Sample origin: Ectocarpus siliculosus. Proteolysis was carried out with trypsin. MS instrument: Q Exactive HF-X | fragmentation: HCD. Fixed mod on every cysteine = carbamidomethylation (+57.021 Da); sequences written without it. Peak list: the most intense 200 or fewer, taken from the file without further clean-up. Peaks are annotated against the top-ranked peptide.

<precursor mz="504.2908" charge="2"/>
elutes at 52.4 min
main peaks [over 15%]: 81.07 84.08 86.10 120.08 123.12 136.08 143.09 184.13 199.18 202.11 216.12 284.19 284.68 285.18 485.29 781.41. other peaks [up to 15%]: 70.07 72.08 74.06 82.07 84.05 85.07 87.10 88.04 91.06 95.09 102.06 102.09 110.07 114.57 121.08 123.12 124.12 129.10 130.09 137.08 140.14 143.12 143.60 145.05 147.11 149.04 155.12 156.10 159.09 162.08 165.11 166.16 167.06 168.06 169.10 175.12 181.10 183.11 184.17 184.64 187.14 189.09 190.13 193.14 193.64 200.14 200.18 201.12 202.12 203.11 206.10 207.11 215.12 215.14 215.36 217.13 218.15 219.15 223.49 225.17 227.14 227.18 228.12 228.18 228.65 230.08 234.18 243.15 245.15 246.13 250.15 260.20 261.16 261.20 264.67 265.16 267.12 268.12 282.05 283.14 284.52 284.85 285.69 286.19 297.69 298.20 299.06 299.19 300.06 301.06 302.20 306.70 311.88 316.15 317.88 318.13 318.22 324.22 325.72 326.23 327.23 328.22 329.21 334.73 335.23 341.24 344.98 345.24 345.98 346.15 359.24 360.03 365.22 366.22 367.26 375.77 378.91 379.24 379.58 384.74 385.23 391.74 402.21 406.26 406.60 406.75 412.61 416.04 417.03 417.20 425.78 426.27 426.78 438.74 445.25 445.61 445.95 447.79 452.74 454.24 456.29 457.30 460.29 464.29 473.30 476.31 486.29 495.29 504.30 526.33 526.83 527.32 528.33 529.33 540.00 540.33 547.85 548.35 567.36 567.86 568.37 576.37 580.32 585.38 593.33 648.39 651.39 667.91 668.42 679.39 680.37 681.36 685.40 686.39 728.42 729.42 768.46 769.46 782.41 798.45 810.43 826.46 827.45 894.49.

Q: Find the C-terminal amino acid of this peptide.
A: Lysine [K].

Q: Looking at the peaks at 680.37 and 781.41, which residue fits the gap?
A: Subtraction gives 101.04, which matches the residue mass of threonine (T) (101.05).

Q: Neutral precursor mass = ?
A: It comes to 1006.567 Da, via (m/z − 1.00728) × 2.

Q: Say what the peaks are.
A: 147.11 = y1 +K | 218.15 = y2 +A | 365.22 = y3 +F | 464.29 = y4 +V | 593.33 = y5 +E | 680.37 = y6 +S | 781.41 = y7 +T | 894.49 = y8 +L | 227.18 = b2 +LL | 129.10 = y1-H2O | 130.09 = y1-NH3 | 200.14 = y2-H2O | 201.12 = y2-NH3 | 438.74 = y8-H2O++ | 199.18 = a2 | 495.29 = precursor-H2O++ | 504.30 = precursor++ | 316.15 = int(SEV) | 318.13 = int(TSE) | 417.20 = int(TSEV) | 72.08 = immonium V | 74.06 = immonium T | 84.05 = immonium E-H2O | 84.08 = immonium K-NH3 | 86.10 = immonium L/I | 102.06 = immonium E | 120.08 = immonium F | 87.10 = immonium L/I 13C | 121.08 = immonium F 13C | 200.18 = a2 13C | 228.18 = b2 13C | 366.22 = y3 13C | 782.41 = y7 13C

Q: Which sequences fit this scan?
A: LLTSEVFAK (prob. 0.99)

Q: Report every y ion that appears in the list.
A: y1, y2, y3, y4, y5, y6, y7 and y8.

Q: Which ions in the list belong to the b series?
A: b2.